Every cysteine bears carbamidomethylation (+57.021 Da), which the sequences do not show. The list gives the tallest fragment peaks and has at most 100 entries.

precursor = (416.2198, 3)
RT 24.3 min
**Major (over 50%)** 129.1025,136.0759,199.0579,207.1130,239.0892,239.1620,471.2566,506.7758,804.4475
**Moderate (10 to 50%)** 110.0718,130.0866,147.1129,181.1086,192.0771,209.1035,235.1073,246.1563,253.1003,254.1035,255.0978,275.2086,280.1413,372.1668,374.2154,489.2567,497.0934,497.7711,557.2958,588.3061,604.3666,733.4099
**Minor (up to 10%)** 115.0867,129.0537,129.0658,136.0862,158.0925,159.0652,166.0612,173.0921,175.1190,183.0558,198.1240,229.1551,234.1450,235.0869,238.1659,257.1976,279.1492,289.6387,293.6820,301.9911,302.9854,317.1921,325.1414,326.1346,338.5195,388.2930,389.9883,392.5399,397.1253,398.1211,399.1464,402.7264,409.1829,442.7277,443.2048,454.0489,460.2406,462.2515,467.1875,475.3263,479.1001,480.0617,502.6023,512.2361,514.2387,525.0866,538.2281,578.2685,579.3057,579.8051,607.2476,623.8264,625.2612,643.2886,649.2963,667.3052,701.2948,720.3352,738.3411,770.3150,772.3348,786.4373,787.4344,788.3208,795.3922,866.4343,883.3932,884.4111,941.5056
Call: AYAHAEESIKK - almost certain
Modified residues: none; Formula: C55H87N15O18; Bond coverage: 10 of 10; Protein's organism: Homo sapiens; Measured neutral mass: 1245.638 Da; Order taken from the database: none
Peak identities: 147.11 y1+; 275.21 y2+; 388.29 y3+; 475.33 y4+; 238.17 y4++; 604.37 y5+; 733.41 y6+; 804.45 y7+; 402.73 y7++; 941.51 y8+; 471.26 y8++; 506.78 y9++; 588.31 y10++; 392.54 y10+++; 235.11 b2+; 443.20 b4+; 514.24 b5+; 643.29 b6+; 772.33 b7+; 129.10 y1-H2O+; 130.09 y1-NH3+; 257.20 y2-H2O+; 293.68 y5-H2O++; 786.44 y7-H2O+; 462.25 y8-H2O++; 497.77 y9-H2O++; 579.31 y10-H2O++; 207.11 a2+; 623.83 precursor++; 181.11 internal AH-CO; 209.10 internal AH; 280.14 internal AHA; 372.17 internal YAH; 409.18 internal AHAE; 467.19 internal HAEE; 110.07 immonium H; 136.08 immonium Y

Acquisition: The sample was sourced from Homo sapiens. Ions fragmented via HCD.